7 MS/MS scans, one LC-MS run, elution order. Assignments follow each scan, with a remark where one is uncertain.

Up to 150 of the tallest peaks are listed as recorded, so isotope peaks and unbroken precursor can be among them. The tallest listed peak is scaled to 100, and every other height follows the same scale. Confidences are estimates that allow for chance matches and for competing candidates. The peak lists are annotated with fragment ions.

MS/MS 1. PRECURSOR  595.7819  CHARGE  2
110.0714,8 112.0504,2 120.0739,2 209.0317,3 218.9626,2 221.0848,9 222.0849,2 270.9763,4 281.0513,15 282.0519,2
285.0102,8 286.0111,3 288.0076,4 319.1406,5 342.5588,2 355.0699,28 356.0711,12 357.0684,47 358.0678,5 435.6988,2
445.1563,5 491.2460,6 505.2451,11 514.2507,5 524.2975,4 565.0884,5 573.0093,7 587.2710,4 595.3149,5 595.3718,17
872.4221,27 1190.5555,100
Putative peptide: none found
Observed mass: 1189.549 Da

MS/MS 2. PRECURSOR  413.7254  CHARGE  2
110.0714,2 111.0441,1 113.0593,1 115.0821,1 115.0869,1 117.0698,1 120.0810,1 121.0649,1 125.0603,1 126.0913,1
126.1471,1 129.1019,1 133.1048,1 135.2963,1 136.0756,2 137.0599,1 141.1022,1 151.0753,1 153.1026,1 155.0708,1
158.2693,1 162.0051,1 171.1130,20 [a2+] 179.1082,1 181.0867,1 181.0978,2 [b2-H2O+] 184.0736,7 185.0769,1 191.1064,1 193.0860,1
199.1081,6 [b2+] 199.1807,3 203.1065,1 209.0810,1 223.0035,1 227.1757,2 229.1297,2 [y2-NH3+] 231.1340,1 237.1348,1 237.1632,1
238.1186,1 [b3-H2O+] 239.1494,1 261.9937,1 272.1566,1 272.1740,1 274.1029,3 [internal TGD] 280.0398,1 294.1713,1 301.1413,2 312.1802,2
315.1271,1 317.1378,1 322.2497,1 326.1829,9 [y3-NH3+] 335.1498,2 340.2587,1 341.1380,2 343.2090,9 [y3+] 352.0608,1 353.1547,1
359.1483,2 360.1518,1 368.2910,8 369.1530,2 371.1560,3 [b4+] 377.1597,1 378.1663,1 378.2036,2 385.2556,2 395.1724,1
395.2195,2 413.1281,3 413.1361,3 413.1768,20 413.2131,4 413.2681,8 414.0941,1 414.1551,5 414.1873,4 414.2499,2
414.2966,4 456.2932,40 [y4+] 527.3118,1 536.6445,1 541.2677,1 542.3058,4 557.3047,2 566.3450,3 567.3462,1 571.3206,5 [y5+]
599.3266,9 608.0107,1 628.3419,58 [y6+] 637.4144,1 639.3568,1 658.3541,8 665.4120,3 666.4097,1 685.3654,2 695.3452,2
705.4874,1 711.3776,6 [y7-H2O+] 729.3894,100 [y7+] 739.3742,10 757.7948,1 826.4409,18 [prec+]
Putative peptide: PTGDLPRA
Confidence in the match: 0.95
Error: +2.2 ppm; Share of listed intensity explained: 59%; Observed mass: 825.436 Da

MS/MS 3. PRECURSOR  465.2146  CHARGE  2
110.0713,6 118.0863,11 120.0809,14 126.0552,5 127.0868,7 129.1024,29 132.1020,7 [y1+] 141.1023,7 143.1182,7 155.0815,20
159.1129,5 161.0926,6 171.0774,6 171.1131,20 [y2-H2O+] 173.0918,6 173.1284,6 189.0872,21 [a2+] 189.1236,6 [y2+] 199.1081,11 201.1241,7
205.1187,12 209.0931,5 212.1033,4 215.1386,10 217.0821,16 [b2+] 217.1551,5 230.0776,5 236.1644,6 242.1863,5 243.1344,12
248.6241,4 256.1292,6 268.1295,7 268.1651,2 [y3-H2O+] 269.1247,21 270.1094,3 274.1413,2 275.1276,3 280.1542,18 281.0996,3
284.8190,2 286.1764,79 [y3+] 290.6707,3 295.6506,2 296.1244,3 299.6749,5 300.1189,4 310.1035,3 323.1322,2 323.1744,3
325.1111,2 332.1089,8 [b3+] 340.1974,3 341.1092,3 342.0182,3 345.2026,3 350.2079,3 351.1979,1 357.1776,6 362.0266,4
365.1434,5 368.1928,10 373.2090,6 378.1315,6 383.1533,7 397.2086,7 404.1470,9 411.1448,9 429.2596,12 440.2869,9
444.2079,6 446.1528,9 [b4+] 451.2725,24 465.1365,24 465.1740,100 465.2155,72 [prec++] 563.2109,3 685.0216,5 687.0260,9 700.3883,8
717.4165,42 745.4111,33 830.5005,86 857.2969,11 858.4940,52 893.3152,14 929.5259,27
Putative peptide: SEDNPTPGI
Confidence in the match: 0.95
Error: +0.9 ppm; Share of listed intensity explained: 22%; Observed mass: 928.415 Da

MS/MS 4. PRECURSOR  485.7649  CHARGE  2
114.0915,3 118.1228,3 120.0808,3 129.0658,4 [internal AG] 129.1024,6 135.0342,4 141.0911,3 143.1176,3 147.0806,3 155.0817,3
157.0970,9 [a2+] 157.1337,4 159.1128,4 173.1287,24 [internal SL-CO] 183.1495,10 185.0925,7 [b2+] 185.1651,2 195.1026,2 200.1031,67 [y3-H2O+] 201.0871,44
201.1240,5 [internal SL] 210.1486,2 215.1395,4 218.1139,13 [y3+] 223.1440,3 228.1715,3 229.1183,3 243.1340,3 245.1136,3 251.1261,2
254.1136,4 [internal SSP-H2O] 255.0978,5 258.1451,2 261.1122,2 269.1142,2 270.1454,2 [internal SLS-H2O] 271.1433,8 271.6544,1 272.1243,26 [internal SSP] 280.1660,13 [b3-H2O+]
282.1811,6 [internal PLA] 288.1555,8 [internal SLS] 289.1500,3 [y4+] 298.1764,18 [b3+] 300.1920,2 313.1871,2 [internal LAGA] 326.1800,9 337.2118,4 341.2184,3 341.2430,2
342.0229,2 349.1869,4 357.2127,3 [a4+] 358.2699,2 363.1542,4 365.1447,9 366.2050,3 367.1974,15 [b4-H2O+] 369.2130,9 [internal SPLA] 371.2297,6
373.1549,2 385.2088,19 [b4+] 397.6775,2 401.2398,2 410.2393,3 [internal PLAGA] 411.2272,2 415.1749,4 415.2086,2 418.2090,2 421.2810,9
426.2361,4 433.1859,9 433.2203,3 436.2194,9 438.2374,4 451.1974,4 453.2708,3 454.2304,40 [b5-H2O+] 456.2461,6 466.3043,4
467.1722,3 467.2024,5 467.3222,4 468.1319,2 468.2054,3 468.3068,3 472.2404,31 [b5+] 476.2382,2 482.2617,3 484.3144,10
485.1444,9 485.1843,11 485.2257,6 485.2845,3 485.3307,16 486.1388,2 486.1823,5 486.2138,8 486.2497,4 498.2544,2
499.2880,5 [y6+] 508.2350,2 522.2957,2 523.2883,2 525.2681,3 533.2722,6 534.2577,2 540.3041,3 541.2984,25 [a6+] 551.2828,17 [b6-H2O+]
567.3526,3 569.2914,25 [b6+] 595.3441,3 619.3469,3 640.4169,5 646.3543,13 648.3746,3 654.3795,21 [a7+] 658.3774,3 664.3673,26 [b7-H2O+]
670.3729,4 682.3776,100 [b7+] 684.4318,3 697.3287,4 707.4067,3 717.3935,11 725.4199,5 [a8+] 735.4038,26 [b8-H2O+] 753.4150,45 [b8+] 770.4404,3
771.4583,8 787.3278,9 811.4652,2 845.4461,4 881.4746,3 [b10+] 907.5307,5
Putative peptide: PSLSSPLAGAA
Confidence in the match: 0.75
Observed mass: 969.515 Da

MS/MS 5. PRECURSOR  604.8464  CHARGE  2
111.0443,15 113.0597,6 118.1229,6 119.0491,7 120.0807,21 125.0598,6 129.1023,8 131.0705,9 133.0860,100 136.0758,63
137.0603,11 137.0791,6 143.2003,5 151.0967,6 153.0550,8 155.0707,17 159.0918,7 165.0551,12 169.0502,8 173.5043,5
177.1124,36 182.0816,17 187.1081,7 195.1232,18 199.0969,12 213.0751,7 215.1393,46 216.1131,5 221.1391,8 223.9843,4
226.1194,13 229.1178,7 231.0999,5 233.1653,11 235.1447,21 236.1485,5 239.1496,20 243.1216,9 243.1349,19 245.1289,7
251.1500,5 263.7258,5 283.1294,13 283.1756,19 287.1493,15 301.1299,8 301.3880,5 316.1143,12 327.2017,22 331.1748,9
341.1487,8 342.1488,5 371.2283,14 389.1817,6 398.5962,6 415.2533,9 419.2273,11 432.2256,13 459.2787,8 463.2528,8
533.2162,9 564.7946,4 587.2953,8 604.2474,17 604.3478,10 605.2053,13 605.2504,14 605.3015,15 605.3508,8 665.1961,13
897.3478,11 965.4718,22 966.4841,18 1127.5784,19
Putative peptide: unknown
Observed mass: 1207.678 Da

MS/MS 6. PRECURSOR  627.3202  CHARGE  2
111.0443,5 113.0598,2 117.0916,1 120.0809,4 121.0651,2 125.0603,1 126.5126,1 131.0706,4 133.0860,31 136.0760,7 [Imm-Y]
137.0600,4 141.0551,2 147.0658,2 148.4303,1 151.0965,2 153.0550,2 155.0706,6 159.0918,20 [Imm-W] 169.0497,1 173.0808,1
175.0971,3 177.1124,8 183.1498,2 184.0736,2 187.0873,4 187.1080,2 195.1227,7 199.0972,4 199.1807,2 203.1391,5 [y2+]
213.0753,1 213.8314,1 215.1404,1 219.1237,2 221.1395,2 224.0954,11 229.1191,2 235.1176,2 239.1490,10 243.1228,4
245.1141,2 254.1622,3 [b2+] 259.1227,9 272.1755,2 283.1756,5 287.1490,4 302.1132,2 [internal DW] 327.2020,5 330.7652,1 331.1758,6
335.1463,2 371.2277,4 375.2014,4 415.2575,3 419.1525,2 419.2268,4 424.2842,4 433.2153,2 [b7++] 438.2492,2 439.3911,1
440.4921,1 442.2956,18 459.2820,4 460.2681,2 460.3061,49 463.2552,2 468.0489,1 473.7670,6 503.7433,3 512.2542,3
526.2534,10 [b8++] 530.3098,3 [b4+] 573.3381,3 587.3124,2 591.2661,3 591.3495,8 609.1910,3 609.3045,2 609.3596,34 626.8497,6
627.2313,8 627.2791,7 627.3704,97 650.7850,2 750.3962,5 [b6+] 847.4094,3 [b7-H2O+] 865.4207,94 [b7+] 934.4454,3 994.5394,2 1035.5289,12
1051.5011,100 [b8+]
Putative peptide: RPYLGYDWIA
Confidence in the match: 0.80
Observed mass: 1252.626 Da

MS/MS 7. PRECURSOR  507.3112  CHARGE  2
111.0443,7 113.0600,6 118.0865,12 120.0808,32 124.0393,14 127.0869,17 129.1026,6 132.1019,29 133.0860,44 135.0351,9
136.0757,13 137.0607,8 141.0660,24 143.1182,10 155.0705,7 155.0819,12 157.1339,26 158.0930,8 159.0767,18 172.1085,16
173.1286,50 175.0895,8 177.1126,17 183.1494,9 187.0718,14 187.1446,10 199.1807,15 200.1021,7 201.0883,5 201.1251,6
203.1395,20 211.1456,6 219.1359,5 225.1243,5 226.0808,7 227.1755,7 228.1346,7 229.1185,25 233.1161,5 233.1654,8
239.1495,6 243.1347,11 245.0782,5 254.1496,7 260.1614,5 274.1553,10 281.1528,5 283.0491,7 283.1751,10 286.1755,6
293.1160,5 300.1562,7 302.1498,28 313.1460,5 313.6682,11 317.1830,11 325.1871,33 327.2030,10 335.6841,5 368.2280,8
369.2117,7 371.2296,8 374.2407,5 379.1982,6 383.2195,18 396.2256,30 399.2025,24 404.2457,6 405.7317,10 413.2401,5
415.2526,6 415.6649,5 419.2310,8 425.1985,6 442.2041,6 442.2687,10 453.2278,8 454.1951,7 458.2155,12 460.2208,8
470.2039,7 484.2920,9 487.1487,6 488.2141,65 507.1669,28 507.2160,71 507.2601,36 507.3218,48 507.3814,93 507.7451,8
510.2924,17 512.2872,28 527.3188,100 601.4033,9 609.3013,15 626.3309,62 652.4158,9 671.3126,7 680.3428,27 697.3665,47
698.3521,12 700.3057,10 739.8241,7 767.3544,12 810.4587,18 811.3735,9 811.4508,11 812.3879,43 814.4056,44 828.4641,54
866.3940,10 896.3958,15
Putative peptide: no reliable match
Observed mass: 1012.608 Da
Seems to contain ions of: GEPGFPLNAI (2+), giving 132.1019 (y1+), 187.0718 (b2+), 203.1395 (y2+), 317.1830 (y3+), 488.2141 (b5+), 527.3188 (y5+), 698.3521 (b7+), 812.3879 (b8+), 828.4641 (y8+)

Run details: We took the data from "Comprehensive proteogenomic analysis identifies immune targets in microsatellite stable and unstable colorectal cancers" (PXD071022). Sampled organism(s): Homo sapiens. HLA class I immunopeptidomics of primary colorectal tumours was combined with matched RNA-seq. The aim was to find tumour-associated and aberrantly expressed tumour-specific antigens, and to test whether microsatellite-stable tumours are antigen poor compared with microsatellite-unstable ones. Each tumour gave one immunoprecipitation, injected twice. Recorded for this sample: material: primary tumor tissue (large intestine); clinical group: mucinous adenocarcinoma; extract: HLA class I peptides (W6/32 immunoprecipitation). The analysis was done without digesting the sample with a protease. Acquisition was done on Orbitrap Ascend.